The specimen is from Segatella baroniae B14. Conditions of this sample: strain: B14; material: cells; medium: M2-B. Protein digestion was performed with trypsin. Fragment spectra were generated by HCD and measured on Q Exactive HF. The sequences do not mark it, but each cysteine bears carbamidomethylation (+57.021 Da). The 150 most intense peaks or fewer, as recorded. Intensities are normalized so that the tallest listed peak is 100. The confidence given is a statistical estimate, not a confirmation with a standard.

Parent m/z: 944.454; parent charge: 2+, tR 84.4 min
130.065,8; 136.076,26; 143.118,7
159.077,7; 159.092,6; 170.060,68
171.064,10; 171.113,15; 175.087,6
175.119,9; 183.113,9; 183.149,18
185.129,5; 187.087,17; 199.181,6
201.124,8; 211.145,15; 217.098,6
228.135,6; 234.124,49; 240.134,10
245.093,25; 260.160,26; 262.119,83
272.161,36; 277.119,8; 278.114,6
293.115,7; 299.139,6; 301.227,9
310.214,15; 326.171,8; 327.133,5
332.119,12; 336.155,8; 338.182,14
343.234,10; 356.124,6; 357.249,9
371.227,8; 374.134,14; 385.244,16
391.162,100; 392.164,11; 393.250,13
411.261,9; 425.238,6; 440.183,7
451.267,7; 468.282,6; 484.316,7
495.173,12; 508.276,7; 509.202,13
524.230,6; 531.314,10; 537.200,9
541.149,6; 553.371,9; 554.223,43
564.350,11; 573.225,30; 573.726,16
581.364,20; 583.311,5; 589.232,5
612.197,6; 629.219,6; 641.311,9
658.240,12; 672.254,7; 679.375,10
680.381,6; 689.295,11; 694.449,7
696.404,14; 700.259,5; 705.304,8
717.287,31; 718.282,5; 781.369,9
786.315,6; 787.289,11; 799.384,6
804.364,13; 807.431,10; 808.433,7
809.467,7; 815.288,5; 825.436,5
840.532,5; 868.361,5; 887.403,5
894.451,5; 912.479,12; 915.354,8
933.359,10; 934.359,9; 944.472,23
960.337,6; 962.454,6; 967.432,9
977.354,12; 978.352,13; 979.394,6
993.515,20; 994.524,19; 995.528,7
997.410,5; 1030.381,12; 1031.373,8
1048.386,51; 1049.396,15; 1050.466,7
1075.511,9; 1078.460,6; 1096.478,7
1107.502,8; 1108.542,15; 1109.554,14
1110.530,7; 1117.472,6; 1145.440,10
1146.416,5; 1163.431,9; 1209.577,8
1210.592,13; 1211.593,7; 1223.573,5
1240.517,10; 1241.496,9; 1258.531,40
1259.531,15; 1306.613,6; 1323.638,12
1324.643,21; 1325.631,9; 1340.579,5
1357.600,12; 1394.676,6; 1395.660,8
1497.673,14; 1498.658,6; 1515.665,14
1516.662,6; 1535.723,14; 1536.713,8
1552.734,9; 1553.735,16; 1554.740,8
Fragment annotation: 391.162 [b3], 262.119 [b2], 1048.386 [b8], 234.124 [a2], 554.223 [b4], 1258.531 [b10], 272.161 [int(TGL)], 717.287 [b5], 136.076 [immonium Y], 260.160 [y3], 245.093 [b2-NH3], 581.364 [int(PIVTGL)], 183.149 [int(PI-CO)], 385.244 [int(TGLI)], 1259.531 [b10 13C], 171.113 [int(GL)], 211.145 [int(PI)], 1049.396 [b8 13C], 310.214 [int(PIV)], 1515.665 [b13], 374.134 [b3-NH3], 1357.600 [b11], 495.173 [int(YSED)], 1030.381 [b8-H2O], 787.289 [b6-NH3], 689.295 [a5], 392.164 [b3 13C], 531.314 [y6], 1145.440 [b9], 933.359 [b7], 1240.517 [b10-H2O], 1241.496 [b10-NH3], 537.200 [b4-NH3], 411.261 [int(PIVT)], 183.113 [int(VT-H2O)], 934.359 [b7 13C], 371.227 [int(IVTG)], 326.171 [int(DPI)], 915.354 [b7-H2O], 201.124 [int(VT)], 277.119 [int(FE)], 143.118 [int(GL-CO)], 293.115 [int(EY)], 159.077 [int(TG)], 440.183 [int(FEY)], 425.238 [int(DPIV)], 299.139 [int(YY-CO)], 786.315 [b6-H2O], 1516.662 [b13 13C], 468.282 [int(PIVTG)], 327.133 [int(YY)], 1340.579 [b11-NH3], 700.259 [b5-NH3]
Best hit: NFEYYSEDPIVTGLIGA, almost certain
Intensity explained: 50% | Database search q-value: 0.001 | Protein's organism: Segatella baroniae | Cleavage: one end was not made by the enzyme | Stretches of unproven order: N1-F2, S6-E7, T12-G13, I15-A17